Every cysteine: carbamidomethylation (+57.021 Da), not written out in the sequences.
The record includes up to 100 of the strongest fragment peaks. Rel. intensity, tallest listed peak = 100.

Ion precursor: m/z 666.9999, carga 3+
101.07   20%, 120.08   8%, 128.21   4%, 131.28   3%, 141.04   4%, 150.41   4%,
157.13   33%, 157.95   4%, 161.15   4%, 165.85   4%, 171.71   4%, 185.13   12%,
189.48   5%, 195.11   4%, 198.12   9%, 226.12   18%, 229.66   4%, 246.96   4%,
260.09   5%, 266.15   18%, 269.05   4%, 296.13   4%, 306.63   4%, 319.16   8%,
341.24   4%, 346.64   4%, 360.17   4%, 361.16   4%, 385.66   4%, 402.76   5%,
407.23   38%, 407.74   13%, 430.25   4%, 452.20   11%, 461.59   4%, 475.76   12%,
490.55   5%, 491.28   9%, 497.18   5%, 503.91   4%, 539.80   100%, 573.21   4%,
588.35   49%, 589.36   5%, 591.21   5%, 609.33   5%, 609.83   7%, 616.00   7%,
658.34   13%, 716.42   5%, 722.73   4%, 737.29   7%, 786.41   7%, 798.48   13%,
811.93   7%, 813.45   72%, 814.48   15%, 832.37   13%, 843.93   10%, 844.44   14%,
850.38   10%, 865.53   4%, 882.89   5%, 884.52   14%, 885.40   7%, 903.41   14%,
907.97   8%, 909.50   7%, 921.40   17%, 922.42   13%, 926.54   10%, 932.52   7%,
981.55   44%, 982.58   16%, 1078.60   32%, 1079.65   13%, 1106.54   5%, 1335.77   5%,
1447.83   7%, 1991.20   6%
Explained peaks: y5 588.35, y7 +PQ 813.45, y7++ 407.23, y9 +PA 981.55, y9++ 491.28, y10 +P 1078.60, y10++ 539.80, y15++ 786.41, y16++ +D 843.93, b2 +AL 185.13, b9 921.40, a2 157.13, PP internal 195.11, PQ-CO internal 198.12, PQ internal 226.12, APP internal 266.15, imm. Q 101.07
ID: ALQDM[+15.9949]SSTAPPAPQPSTRK
Certainty: 90%
Modified residues: oxidation on M5
Monoisotopic mass: 1997.9840 Da
Error: -3.1 ppm
Share of listed intensity explained: 53%
Backbone bonds with an ion: 7 of 18
Source protein: Phosphatidylinositol 3,4,5-trisphosphate 5-phosphatase 2 (INPPL1, O15357)
Protein positions: 285-303
Protein's organism: Homo sapiens
Residues the ladder does not order: A1-L2, M5-A9, P11-A12, P13-Q14, P15-K19

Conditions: This sample is of Homo sapiens origin. For digestion, trypsin was used. Fragmentation = HCD.